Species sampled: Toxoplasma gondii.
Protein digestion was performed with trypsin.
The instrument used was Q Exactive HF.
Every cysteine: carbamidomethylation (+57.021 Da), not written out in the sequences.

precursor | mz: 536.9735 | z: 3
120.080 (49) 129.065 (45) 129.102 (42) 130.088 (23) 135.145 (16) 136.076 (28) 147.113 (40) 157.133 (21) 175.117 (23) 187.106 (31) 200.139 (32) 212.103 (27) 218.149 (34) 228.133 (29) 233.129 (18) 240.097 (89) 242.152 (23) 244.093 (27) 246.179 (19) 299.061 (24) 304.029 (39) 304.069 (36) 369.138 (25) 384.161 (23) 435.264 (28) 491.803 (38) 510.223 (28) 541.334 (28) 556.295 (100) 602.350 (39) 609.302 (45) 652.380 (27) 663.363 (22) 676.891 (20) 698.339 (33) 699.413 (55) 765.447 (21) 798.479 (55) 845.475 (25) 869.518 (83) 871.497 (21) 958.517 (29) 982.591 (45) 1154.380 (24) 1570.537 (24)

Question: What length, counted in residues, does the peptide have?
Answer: The peptide has 15 residues.

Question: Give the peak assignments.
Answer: 240.097: b2-17, 869.518: y8, 798.479: y7, 699.413: y6, 609.302: b6-18, 982.591: y9, 129.102: y1-18, 147.113: y1, 491.803: y9^2, 218.149: y2, 200.139: y2-18, 510.223: b5-18, 541.334: y10^2, 435.264: y8^2, 369.138: b3-17, 130.088: y1-17, 676.891: y13^2

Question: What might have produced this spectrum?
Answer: QQEAAVLAVVRPEAK (firm, 99%)